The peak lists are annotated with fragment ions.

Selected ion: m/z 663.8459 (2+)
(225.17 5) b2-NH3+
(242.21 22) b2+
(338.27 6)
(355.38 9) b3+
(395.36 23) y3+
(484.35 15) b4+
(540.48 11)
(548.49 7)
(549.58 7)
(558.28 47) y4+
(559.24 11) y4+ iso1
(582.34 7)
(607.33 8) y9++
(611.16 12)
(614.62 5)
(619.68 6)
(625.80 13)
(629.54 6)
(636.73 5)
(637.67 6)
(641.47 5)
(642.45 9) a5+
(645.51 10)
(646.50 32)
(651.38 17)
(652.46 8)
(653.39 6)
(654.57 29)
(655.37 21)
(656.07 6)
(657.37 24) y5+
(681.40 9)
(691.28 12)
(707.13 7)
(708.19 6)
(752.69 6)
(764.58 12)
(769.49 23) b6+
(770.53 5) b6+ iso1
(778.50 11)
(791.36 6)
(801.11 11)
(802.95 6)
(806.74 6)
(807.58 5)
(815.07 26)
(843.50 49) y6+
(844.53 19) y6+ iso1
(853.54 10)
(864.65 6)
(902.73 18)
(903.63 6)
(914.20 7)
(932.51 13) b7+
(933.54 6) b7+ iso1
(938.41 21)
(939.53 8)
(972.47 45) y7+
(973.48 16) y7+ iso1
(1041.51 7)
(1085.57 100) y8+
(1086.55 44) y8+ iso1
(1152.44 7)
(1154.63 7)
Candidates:
1) LQLEWVYGYR, secure
Elemental formula: C64H91N15O16; Error: +0.3 ppm; Intensity explained: 53%; Bond coverage: 7 of 9; Protein match: Echinoderm microtubule-associated protein-like 1 (CGI_10005339, K1PWP8); Position in protein: 139-148; Species: Magallana gigas; Precursor neutral mass: 1325.677 Da; Stretches of unproven order: G8-R10

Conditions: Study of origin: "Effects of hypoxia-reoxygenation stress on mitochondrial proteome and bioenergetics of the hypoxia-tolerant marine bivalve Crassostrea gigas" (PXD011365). The biological material was derived from Magallana gigas. Experimental condition: material: gill mitochondria; extract: phosphoprotein-enriched mitochondrial proteins. Proteolysis was carried out with trypsin. MS2 resolution: low (0.5 m/z tolerance).